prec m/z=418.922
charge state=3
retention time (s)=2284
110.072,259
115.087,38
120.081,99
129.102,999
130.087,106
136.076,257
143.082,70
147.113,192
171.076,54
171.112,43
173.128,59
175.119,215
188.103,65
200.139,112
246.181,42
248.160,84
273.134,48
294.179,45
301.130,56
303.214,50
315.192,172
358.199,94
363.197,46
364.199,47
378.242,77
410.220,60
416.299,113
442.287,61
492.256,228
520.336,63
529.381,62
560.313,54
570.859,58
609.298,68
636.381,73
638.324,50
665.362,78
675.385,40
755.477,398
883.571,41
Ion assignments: 175.119 y(1) +R | 303.214 y(2) +K | 416.299 y(3) +L | 529.381 y(4) +I | 755.477 y(6) +PE | 378.242 y(6)^2 | 883.571 y(7) +K | 442.287 y(7)^2 | 520.336 y(9)^2 +GV | 570.859 y(10)^2 +T | 200.139 y(3)-NH3^2 | 188.103 a(2)
Candidate peptides:
#1 NTGVKPEILKR	near certain, 99%
Modified residues: none
Elemental formula: C55H99N17O16
Intensity explained: 28%
Bonds covered: 8 of 10
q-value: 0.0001

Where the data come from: Peptides were generated by digestion with trypsin. Tandem mass spectra were obtained on Q Exactive.